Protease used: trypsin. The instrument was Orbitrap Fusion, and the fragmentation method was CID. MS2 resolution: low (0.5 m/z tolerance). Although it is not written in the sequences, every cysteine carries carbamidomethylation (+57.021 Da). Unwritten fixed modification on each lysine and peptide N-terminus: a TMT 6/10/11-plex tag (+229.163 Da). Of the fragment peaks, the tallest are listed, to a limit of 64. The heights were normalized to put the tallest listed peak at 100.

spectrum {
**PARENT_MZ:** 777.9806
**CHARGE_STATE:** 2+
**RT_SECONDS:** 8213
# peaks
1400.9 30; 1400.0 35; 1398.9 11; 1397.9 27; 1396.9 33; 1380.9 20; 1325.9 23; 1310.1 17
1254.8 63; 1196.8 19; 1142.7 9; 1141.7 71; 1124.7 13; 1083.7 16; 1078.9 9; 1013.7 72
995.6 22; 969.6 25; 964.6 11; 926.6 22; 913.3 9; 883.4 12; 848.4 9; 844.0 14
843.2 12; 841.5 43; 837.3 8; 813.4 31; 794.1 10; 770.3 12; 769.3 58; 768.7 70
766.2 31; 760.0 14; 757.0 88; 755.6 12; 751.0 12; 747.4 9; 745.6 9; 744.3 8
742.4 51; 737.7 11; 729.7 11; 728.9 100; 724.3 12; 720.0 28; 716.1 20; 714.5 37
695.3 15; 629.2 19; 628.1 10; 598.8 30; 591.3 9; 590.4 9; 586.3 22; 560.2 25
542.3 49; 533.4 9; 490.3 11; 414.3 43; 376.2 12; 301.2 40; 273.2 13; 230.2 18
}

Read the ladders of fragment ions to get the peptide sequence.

A precursor at m/z 777.9806 with charge 2+ means a neutral mass of 1553.947 Da.

y ions, from the C-terminus, starting at water plus a proton (19.018):
y ion 586.3: +567.3 = an open gap
y ion 714.5: +128.2 = Q
y ion 813.4: +98.9 = V
y ion 926.6: +113.2 = L/I
y ion 1013.7: +87.1 = S
y ion 1141.7: +128.0 = Q
y ion 1254.8: +113.1 = L/I
From the final y ion to the whole peptide (MH+): 300.2 = A with the terminal +229.16

b series, N-terminal end first, starting from the mass of a proton (1.007):
b1 301.2: +300.2 = A with the terminal +229.16
b2 414.3: +113.1 = L/I
b3 542.3: +128.0 = Q
b5 742.4: +200.1 = a gap consistent with A + E, or L/I + S, or T + V
b6 841.5: +99.1 = V
b7 969.6: +128.1 = Q
b8 1083.7: +114.1 = N
b9 1196.8: +113.1 = L/I
b11 1380.9: +184.1 = a gap consistent with A + L/I, or P + S
Last b ion to whole peptide (MH+, less water): 156.0 = R

Together the steps give ALQSLVQNL[184.1]R, with each open stretch written as its mass. I and L are not distinguished.

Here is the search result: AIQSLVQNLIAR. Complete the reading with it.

- IA: calculated 184.121, observed 184.1
Peptide mass: 1553.946 Da (calculated).

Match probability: 0.99
Peak identities: y5 (586.3), y6 (714.5), y7 (813.4), y8 (926.6), y9 (1013.7), y10 (1141.7), y11 (1254.8), y11 2+ (628.1), b1 (301.2), b2 (414.3), b3 (542.3), b5 (742.4), b6 (841.5), b7 (969.6), b8 (1083.7), b9 (1196.8), b11 (1380.9), a1 (273.2), precursor-H2O 2+ (768.7), y10 13C (1142.7)